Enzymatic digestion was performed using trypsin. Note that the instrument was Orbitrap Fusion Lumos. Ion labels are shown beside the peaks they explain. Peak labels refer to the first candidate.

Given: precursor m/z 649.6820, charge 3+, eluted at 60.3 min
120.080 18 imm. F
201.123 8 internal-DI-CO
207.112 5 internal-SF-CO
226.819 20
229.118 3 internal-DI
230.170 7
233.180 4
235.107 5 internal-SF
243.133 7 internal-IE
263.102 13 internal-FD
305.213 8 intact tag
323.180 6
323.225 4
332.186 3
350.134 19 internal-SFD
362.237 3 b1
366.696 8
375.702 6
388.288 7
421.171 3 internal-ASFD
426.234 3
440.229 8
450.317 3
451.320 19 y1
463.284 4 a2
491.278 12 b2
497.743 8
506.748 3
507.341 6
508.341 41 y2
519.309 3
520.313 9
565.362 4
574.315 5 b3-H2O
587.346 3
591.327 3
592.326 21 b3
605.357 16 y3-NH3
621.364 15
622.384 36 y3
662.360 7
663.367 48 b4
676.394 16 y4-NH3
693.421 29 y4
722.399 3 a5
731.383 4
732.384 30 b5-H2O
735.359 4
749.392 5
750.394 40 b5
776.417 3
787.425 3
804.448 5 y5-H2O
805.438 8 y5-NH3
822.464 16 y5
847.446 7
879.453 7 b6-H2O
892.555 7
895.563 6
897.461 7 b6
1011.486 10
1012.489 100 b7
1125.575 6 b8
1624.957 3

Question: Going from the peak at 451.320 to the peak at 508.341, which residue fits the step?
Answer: Gap: 57.021 | Match: glycine (G) | Residue mass: 57.021

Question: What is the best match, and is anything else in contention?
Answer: {"(+304.21)-GETASFDIEANGK(+304.21)": "99%"}

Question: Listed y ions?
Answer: y1, y2, y3, y4 and y5.